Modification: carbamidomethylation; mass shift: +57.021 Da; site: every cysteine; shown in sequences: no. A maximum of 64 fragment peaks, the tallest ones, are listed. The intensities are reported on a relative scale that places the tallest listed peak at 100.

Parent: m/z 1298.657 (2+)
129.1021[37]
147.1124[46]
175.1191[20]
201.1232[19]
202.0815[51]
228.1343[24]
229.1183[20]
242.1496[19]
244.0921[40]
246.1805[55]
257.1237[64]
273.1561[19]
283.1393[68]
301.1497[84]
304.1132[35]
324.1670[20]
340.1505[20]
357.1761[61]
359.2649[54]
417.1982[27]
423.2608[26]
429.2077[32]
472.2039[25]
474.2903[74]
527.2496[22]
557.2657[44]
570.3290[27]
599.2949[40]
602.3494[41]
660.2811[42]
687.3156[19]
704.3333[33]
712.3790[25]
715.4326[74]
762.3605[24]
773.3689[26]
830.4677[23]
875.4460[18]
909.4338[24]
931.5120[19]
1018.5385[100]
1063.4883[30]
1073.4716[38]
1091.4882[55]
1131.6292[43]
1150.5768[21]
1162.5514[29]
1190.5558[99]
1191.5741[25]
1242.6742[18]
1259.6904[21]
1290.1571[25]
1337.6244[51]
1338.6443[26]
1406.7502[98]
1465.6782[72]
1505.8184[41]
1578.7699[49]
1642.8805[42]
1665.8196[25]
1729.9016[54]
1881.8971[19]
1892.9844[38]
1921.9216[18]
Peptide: NSVQQFYSHVFQISTDLQDLVK (0.99)
PTMs: none; Formula: C117H178N30O37; Matched intensity: 78%; Protein: EMILIN-2 (EMILIN2, Q9BXX0); Organism: Homo sapiens
Ion assignments: 147.1124 y1, 246.1805 y2, 359.2649 y3, 474.2903 y4, 602.3494 y5, 715.4326 y6, 830.4677 y7, 931.5120 y8, 1018.5385 y9, 1131.6292 y10, 1259.6904 y11, 1406.7502 y12, 1505.8184 y13, 1642.8805 y14, 1729.9016 y15, 1892.9844 y16, 202.0815 b2, 301.1497 b3, 429.2077 b4, 557.2657 b5, 704.3333 b6, 1091.4882 b9, 1190.5558 b10, 1337.6244 b11, 1465.6782 b12, 1578.7699 b13, 129.1021 y1-H2O, 283.1393 b3-H2O, 1073.4716 b9-H2O, 273.1561 a3, 1063.4883 a9, 201.1232 IS internal, 228.1343 VQ internal, 229.1183 DL internal, 242.1496 QI internal, 244.0921 QD internal, 257.1237 QQ internal, 304.1132 STD internal, 324.1670 SHV internal, 357.1761 DLQ internal, 417.1982 ISTD internal, 472.2039 DLQD internal

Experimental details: Species of origin: Homo sapiens. Sample details: clinical group: histologically normal; time: fetal; material: heart; extract: basic reversed-phase peptide fractionation; method: basic reversed-phase fractionation, LTQ Orbitrap Elite; fraction: 16. Protein cleavage by trypsin. Fragmentation by HCD.